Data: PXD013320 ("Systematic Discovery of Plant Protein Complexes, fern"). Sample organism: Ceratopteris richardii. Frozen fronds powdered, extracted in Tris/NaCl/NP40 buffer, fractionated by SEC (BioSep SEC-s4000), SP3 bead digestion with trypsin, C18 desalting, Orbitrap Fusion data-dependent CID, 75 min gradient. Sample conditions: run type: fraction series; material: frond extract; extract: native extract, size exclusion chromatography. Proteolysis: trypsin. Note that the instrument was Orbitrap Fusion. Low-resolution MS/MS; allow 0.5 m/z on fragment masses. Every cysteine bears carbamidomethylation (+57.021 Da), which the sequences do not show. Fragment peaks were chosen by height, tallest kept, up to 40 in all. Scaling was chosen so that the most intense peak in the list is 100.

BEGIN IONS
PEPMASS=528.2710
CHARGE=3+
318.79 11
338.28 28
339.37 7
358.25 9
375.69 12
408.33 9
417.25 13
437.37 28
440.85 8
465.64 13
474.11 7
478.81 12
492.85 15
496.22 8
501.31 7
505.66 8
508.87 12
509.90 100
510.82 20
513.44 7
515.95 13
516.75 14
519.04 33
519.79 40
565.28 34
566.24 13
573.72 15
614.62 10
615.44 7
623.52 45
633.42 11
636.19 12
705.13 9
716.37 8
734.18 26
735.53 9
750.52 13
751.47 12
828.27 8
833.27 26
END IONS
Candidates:
1. EIHPEGAVNAQVYR - confident
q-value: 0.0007 | Protein: Rhodanese domain-containing protein (KP509_11G085200, A0A8T2U0A0)
Fragment ions: b10++ at 509.90, b12++ at 623.52, y4+ at 565.28, y3+ at 437.37, y2+ at 338.28, b7+ at 734.18, b8+ at 833.27, b11++ at 573.72, y4+ M+1 at 566.24, b8++ at 417.25, y6+ at 750.52, y6++ at 375.69, y5+ at 636.19, y5++ at 318.79, b13++ at 705.13, b8-H2O++ at 408.33, b9++ at 474.11